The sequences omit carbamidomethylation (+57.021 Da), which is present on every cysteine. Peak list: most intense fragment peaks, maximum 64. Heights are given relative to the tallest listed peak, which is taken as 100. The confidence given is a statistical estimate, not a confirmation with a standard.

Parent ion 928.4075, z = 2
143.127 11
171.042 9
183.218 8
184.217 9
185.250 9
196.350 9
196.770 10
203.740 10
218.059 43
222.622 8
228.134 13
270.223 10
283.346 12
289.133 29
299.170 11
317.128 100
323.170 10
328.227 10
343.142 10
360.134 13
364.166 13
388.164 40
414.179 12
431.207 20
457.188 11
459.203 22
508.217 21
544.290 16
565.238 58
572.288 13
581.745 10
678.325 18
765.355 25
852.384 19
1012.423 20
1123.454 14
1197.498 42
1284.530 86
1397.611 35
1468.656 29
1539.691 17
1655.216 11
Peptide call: CGVAALSGQCSSLGGSCGK (very strong)
PTMs: only the fixed ones | Molecular formula: C71H122N24O28S3 | Monoisotopic mass: 1854.8023 Da | Share of listed intensity explained: 79% | Source protein: Microfibril associated protein 2 (mfap2, A0A8P4GIH6) | Residues: 138-156 | Protein's organism: Dicentrarchus labrax | Observed mass: 1854.800 Da
Ions assigned:
* 364.166 = y3
* 508.217 = y5
* 565.238 = y6
* 678.325 = y7
* 765.355 = y8
* 852.384 = y9
* 1012.423 = y10
* 1197.498 = y12
* 1284.530 = y13
* 1397.611 = y14
* 1468.656 = y15
* 1539.691 = y16
* 218.059 = b2
* 317.128 = b3
* 388.164 = b4
* 459.203 = b5
* 572.288 = b6
* 1123.454 = y11-17
* 289.133 = a3
* 431.207 = a5
* 544.290 = a6
* 228.134 = GVA internal
* 299.170 = GVAA internal

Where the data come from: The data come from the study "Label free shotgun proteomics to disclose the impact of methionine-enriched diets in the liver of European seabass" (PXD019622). This sample is of Dicentrarchus labrax origin. The sample: material: liver; time: 85 days of feeding. Proteolysis was carried out with trypsin. The instrument was Q Exactive.